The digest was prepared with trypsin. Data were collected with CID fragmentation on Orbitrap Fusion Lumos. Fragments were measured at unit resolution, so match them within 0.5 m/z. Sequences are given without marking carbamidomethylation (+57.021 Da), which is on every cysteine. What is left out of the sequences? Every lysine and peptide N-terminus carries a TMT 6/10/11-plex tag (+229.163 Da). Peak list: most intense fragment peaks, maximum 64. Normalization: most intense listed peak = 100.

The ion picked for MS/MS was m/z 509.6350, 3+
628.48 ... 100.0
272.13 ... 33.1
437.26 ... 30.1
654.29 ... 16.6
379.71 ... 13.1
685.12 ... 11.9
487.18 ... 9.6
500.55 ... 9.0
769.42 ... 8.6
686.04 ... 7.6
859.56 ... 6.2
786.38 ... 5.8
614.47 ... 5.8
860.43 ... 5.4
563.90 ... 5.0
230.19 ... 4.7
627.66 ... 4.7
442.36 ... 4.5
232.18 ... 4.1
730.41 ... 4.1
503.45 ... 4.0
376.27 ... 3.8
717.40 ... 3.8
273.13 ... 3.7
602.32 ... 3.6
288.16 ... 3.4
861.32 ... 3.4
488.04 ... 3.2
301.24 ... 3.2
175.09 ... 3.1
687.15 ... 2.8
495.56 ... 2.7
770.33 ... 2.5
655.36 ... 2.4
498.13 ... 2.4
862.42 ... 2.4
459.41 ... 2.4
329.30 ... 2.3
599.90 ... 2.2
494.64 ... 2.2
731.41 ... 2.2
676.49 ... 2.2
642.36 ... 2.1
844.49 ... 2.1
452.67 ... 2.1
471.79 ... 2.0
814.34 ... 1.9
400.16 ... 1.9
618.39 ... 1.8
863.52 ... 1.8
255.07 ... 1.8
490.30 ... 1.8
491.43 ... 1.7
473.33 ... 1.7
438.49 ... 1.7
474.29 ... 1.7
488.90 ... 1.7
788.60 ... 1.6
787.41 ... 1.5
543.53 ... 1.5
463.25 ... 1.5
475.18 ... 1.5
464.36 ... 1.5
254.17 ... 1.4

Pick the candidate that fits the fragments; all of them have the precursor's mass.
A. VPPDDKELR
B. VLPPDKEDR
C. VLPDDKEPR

Selected: C, VLPDDKEPR. Count of matched b and y ions: 5 for A, 7 for B and 14 for C.

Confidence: near certain, 99%
Fragment annotation: 175.09 is y1, 272.13 is y2, 301.24 is a1, 329.30 is b1, 379.71 is y4^2, 437.26 is y5^2, 442.36 is b2, 563.90 is b6^2, 599.90 is y8^2, 628.48 is b7^2, 654.29 is b4, 655.36 is b4+i, 769.42 is b5, 770.33 is b5+i